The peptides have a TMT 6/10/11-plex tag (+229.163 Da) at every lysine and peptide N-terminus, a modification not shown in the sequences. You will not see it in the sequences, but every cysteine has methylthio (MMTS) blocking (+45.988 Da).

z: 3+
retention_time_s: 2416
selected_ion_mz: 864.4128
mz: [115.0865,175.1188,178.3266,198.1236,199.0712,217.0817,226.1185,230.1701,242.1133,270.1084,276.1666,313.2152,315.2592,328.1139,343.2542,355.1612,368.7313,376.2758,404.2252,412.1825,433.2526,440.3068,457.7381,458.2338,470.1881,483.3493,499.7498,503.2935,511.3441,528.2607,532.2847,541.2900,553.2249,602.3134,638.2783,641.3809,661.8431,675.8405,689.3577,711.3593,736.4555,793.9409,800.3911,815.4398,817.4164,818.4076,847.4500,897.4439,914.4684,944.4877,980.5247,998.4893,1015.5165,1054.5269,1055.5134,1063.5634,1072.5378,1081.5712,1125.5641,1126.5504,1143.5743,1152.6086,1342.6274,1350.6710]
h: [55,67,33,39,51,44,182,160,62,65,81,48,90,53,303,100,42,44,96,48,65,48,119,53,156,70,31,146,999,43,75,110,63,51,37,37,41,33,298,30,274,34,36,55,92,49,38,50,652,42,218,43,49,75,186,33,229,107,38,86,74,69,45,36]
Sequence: LPAPQEDTAS[Phospho]EAGTPQGEVQTR
ID confidence: high, 98%
Elemental formula: C102[13C]4H173N29[15N]O43P
Monoisotopic mass: 2590.2115 Da
Precursor error: +2.0 ppm
Protein: RNA-binding protein Raly (Raly, Q64012)
Protein positions: 261-282
Order taken from the database: P4-Q5, E6-D7, S10-E11, G17-E18
Identified fragments: 175.12: y1, 198.12: int(PQ-CO), 199.07: int(DT-H2O), 217.08: int(DT), 226.12: int(PQ), 230.17: tag ion, 276.17: y2, 315.26: a1, 343.25: b1, 355.16: int(PQE), 404.23: y3, 412.18: int(PQGE), 440.31: b2, 457.74: y8++, 470.19: int(PQED), 483.35: a3, 499.75: y9-NH3++, 503.29: y4, 511.34: b3, 528.26: y10-NH3++, 638.28: int(PAPQED), 689.36: y6, 736.46: b5, 800.39: y7-NH3, 817.42: y7, 897.44: y8-NH3, 914.47: y8, 980.52: b7, 998.49: y9-NH3, 1015.52: y9, 1054.53: y10-H2O, 1055.51: y10-NH3, 1063.56: b8-H2O, 1072.54: y10, 1081.57: b8, 1125.56: y11-H2O, 1126.55: y11-NH3, 1143.57: y11, 1152.61: b9, 1350.67: b11-H3PO4

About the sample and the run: Organism: Mus musculus. Experimental condition: strain: C57BL/6J; material: quadriceps muscle; extract: TiO2 phosphopeptide enrichment (acetyl-lysine flow-through); sex: male; mixed groups: young, aged, aged + Corylin, pooled reference. Digestion of the proteins employed trypsin. Measured on Orbitrap Fusion Lumos.